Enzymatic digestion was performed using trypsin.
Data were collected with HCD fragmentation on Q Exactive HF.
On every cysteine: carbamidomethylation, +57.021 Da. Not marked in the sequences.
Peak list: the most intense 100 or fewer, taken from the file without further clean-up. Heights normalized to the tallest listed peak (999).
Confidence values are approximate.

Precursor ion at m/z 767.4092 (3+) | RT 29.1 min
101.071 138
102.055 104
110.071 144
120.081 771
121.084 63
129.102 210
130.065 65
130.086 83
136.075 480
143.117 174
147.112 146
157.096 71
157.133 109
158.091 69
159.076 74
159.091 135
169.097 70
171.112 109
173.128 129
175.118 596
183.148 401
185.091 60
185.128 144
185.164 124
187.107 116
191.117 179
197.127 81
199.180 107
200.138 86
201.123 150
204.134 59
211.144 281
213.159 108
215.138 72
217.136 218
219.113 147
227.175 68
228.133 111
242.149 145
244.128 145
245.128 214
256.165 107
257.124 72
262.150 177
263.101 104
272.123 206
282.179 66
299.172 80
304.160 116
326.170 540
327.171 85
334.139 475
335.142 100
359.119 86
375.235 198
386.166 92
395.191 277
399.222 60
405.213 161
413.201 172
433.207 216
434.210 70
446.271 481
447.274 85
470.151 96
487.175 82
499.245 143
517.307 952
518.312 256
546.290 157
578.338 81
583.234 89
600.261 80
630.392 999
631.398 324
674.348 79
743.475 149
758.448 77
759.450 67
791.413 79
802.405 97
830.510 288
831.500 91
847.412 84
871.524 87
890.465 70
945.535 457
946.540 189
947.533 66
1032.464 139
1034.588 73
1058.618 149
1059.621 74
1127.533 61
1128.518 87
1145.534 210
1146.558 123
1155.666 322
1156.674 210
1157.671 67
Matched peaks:
imm(Q): 101.071
imm(F): 120.081
imm(F) 13C: 121.084
int LA-CO: 157.133
y1-NH3+: 158.091
int SL-CO: 173.128
y1+: 175.118
int LP-CO: 183.148
int LA: 185.128
int VL-CO: 185.164
a2+: 191.117
int LL-CO: 199.180
int SL: 201.123
int LP: 211.144
int VL: 213.159
b2+: 219.113
int LL: 227.175
int LQ: 242.149
int LAA: 256.165
int QQ: 257.124
y2+: 262.150
int FD: 263.101
int DLP: 326.170
int DLP 13C: 327.171
b3+: 334.139
b3+ 13C: 335.142
int QDD: 359.119
y3+: 375.235
a4+: 405.213
int PLDS: 413.201
b4+: 433.207
b4+ 13C: 434.210
y4+: 446.271
y4+ 13C: 447.274
int QQDD: 487.175
y5+: 517.307
y5+ 13C: 518.312
b5+: 546.290
y11++: 578.338
y6+: 630.392
y6+ 13C: 631.398
b6+: 674.348
y7+: 743.475
b7+: 802.405
y8+: 830.510
y9+: 945.535
y9+ 13C: 946.540
b9+: 1032.464
y10+: 1058.618
y10+ 13C: 1059.621
b10-H2O+: 1127.533
b10-NH3+: 1128.518
b10+: 1145.534
y11+: 1155.666
y11+ 13C: 1156.674
y11+ 13C2: 1157.671
Rank 1: AFDVLQQDDLPLDSLLAAISR
Conf.: high, 99%
Mods: none | Chemical formula: C102H166N26O34 | Cleavages seen: 18 of 20 | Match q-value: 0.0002 | Precursor neutral mass: 2299.206 Da